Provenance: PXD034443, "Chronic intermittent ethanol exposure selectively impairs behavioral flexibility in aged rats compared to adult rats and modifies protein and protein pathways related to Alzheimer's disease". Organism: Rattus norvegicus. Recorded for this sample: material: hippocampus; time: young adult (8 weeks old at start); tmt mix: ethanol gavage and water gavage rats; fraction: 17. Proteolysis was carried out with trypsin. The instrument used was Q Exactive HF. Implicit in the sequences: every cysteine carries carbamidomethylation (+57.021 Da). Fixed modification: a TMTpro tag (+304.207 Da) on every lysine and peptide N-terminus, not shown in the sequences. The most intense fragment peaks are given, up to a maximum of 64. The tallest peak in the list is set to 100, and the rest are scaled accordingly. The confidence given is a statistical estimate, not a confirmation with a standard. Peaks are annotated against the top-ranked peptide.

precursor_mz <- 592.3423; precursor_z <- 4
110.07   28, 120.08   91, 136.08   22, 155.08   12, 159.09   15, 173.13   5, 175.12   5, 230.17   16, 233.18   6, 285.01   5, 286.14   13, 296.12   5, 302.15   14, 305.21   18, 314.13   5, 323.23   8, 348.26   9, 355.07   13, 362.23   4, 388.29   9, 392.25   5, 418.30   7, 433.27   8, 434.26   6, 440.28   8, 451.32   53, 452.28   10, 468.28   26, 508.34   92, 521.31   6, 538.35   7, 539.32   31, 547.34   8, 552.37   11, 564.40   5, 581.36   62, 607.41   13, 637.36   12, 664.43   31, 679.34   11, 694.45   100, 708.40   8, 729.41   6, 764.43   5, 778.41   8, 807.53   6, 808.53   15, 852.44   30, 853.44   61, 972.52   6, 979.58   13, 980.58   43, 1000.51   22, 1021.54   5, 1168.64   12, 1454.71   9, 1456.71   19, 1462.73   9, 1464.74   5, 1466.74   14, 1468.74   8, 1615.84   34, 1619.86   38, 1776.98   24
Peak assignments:
451.32,y1
552.37,y2
433.27,b1
637.36,b3
708.40,b4
1021.54,b7
120.08,immonium F
159.09,immonium W
305.21,tag ion
Interpretation: QFGAQANVIGPWIQTK - 0.90
Mods: only the fixed ones
Bond coverage: 6 of 15
Protein match: Alpha-actinin-1 (Actn1, Q9Z1P2)
Looks chimeric with: YIIIGDMGVGK/3 at m/z 592.02, with y2 508.34, b2 581.36, y3 607.41, y4 664.43, b3 694.45, b4 807.53, b6 979.58